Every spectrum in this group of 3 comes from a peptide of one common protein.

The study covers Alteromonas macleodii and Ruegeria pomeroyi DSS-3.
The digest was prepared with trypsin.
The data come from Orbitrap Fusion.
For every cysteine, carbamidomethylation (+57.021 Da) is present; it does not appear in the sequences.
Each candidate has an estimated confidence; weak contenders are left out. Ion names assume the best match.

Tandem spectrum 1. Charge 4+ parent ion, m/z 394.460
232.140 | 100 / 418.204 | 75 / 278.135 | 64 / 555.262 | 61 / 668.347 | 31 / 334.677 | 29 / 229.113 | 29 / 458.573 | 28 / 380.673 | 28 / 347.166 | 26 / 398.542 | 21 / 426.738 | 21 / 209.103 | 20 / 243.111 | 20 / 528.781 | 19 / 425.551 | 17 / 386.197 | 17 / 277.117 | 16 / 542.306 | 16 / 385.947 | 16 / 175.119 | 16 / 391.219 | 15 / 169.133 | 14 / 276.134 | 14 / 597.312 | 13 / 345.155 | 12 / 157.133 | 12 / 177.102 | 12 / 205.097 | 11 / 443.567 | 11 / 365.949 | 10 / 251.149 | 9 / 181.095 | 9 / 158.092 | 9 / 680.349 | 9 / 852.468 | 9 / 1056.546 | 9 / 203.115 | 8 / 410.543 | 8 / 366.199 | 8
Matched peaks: 175.119 is y1 +R, 232.140 is y2 +G, 347.166 is y3 +D, 418.204 is y4 +A, 555.262 is y5 +H, 278.135 is y5++, 668.347 is y6 +L, 334.677 is y6++, 391.219 is y7++ +I, 852.468 is y8 +A, 426.738 is y8++, 528.781 is y10++ +GF, 597.312 is y11++ +H, 398.542 is y11+++, 365.949 is y14++++ +PVA, 158.092 is y1-NH3, 177.102 is int. GF-CO, 205.097 is int. GF, 209.103 is int. AH, 251.149 is int. LH, 276.134 is int. GFA, 366.199 is y14++++ isotope
Best match: NPVAHGFAILHADGR
Certainty: 99%

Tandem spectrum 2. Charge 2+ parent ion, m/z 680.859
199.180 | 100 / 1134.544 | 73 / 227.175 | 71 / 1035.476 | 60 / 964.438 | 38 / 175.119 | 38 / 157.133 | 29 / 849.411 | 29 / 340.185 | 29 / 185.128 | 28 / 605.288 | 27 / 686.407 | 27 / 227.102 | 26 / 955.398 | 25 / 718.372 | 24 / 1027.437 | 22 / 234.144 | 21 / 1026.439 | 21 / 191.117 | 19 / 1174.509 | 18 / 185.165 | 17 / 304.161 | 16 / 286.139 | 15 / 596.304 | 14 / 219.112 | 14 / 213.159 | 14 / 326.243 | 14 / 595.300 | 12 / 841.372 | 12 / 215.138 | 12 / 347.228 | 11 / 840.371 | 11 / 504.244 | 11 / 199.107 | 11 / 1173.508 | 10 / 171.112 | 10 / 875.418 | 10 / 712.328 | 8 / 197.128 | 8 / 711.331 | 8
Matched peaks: 175.119 is y1 +R, 304.161 is y2 +E, 504.244 is y4 +AE, 605.288 is y5 +T, 718.372 is y6 +L, 849.411 is y7 +M, 964.438 is y8 +D, 1035.476 is y9 +A, 1134.544 is y10 +V, 227.175 is b2 +LI, 326.243 is b3 +V, 199.180 is a2, 171.112 is int. VA, 185.165 is int. IV-CO, 197.128 is int. LT-H2O, 213.159 is int. IV, 215.138 is int. LT, 286.139 is int. VAD
Best match: LIVADMLTAEER
Certainty: 99%

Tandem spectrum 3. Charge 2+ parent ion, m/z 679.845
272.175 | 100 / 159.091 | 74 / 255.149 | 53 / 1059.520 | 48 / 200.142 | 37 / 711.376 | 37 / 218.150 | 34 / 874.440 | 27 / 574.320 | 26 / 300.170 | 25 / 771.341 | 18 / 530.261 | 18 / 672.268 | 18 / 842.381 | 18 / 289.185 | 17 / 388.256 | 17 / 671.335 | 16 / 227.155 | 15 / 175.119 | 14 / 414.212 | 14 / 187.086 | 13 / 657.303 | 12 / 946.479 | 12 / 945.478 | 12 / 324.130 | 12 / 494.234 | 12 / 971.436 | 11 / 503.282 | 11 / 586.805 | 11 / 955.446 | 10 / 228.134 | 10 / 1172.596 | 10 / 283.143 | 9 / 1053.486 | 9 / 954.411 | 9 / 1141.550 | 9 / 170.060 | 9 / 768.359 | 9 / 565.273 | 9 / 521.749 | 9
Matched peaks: 218.150 is y2 +AK, 289.185 is y3 +A, 388.256 is y4 +V, 503.282 is y5 +D, 574.320 is y6 +A, 711.376 is y7 +H, 874.440 is y8 +Y, 945.478 is y9 +A, 1059.520 is y10 +N, 530.261 is y10++, 1172.596 is y11 +L, 586.805 is y11++, 300.170 is b2 +WL, 414.212 is b3 +N, 971.436 is b8, 1141.550 is b10 +VA, 521.749 is y10-NH3++, 954.411 is b8-NH3, 1053.486 is b9-NH3, 272.175 is a2, 671.335 is precursor-NH3++, 228.134 is int. LN, 324.130 is int. HAD, 159.091 is imm. W, 946.479 is y9 isotope
Best match: WLNAYHADVAAK
Certainty: 99%

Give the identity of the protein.
Metallopeptidase, family M24 (SPO2857, Q5LPJ1, Ruegeria pomeroyi).

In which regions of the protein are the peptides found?
NPVAHGFAILHADGR (218-232), LIVADMLTAEER (552-563), WLNAYHADVAAK (565-576).

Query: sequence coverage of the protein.
Sequence coverage: 39/596 residues, 7%.